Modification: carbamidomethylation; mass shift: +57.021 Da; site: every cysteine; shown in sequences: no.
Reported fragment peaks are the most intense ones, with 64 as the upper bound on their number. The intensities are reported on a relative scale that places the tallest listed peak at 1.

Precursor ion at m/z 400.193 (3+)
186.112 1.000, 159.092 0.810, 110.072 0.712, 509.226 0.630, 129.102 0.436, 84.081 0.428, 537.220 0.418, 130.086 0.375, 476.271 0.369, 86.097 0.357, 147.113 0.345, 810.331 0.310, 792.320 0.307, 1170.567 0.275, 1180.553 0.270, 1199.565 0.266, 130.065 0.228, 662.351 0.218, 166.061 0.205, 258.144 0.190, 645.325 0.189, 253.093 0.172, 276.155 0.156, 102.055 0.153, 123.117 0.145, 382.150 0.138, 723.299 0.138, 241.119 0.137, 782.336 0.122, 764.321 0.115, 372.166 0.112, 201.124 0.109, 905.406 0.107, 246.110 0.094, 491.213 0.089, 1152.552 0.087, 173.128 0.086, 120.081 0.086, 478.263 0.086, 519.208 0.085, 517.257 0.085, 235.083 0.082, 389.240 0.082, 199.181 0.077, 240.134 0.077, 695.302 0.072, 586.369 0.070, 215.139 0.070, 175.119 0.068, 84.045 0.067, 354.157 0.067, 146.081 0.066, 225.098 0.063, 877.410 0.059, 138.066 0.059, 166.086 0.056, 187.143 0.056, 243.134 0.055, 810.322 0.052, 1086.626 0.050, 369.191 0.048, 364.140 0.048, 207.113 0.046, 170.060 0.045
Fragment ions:
ion	m/z
y1	147.113
y2	276.155
y3	389.240
y4	476.271
y5	662.351
y8(2+)	517.257
b1	166.061
b2	253.093
b4	537.220
b5	723.299
b6	810.331
y1-H2O	129.102
y1-NH3	130.086
y2-H2O	258.144
y5-NH3	645.325
b2-H2O	235.083
b3-H2O	382.150
b4-H2O	519.208
b6-H2O	792.320
b7-H2O	905.406
a1	138.066
a2	225.098
a3	372.166
a4	509.226
a5	695.302
a6	782.336
internal-SL-CO	173.128
internal-SL	201.124
internal-LE-CO	215.139
internal-LE	243.134
immonium E-H2O	84.045
immonium K-NH3	84.081
immonium L/I	86.097
immonium E	102.055
immonium H	110.072
immonium F	120.081
immonium W	159.092
Peptide call: (fo)-HSFHWSLEK, 85%
Modified residues: formylation on the N-terminus

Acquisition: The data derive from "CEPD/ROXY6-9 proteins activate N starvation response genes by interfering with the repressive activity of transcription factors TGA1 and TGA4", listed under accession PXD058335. The sample is from Arabidopsis thaliana. Conditions of this sample: strain: Col-0; material: root; treatment: biotin 150 µM, 1 h; extract: streptavidin pull-down of biotinylated proteins. Cleavage enzyme: trypsin. The measurements were made on Q Exactive HF. Fragment m/z values are singly charged equivalents where a charge could be assigned, and as recorded otherwise.